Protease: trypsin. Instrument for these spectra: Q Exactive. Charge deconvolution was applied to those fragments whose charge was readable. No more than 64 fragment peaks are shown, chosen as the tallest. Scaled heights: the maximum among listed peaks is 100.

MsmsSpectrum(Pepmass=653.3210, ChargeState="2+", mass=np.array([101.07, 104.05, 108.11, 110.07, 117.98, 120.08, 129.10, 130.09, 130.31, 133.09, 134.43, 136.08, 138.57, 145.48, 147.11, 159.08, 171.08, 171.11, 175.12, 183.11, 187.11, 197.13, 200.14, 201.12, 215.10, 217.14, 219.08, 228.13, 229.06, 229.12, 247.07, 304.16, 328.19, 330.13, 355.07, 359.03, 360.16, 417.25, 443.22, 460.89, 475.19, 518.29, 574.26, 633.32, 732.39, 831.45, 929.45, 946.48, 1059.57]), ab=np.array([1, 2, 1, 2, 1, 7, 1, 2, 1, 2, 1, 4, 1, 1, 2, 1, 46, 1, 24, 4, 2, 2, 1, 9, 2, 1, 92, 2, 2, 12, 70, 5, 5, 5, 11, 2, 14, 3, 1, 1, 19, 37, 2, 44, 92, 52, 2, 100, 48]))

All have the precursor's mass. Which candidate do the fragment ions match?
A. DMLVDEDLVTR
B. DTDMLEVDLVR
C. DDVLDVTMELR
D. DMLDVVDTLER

Candidate D. Count of matched b and y ions: 7 for A, 1 for B, 4 for C and 13 for D.

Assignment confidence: 99%
Ions assigned: imm. M at 104.05, y1 at 175.12, DV-CO internal at 187.11, LD-CO internal at 201.12, DV internal at 215.10, a2 at 219.08, b2-H2O at 229.06, LD internal at 229.12, b2 at 247.07, y2 at 304.16, LDV internal at 328.19, b3 at 360.16, y3 at 417.25, b4 at 475.19, y4 at 518.29, b5 at 574.26, y5 at 633.32, y6 at 732.39, y7 at 831.45, y8 at 946.48, y9 at 1059.57